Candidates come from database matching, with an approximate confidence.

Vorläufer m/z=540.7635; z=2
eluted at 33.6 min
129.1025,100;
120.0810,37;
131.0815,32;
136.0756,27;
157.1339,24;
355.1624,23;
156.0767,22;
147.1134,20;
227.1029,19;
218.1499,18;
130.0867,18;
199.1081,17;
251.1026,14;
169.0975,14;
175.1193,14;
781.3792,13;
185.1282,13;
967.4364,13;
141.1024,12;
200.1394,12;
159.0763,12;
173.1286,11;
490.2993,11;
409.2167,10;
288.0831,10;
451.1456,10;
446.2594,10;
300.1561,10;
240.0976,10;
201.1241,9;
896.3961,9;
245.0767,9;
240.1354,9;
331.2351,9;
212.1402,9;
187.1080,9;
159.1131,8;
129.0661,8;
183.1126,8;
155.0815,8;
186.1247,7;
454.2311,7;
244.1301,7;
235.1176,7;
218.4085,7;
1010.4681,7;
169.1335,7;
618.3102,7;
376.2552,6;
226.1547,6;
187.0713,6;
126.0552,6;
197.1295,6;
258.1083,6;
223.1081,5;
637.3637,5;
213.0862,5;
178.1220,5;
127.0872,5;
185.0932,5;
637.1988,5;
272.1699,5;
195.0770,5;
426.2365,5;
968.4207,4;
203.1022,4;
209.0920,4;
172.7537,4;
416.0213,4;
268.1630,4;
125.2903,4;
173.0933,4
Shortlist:
- IADYGDDLAK [99%]
Modified residues: none
Molecular formula: C47H73N11O18
Mass error: -1.0 ppm
Bond coverage: 8 of 9
Specificity: one end was not made by the enzyme
Explained peaks:
129.1025	y1-H2O+
130.0867	y1-NH3+
136.0756	immonium Y
147.1134	y1+
157.1339	a2+
185.1282	b2+
200.1394	y2-H2O+
201.1241	y2-NH3+
218.1499	y2+
288.0831	internal-GDD
300.1561	b3+
331.2351	y3+
446.2594	y4+
451.1456	internal-DYGD
618.3102	y6+
781.3792	y7+
896.3961	y8+
967.4364	y9+

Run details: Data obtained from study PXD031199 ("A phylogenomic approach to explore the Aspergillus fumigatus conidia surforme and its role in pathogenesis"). Sample details: material: conidial surface peptides (trypsin shaving); medium: potato dextrose agar. The sample was digested using trypsin. Recorded on Q Exactive HF.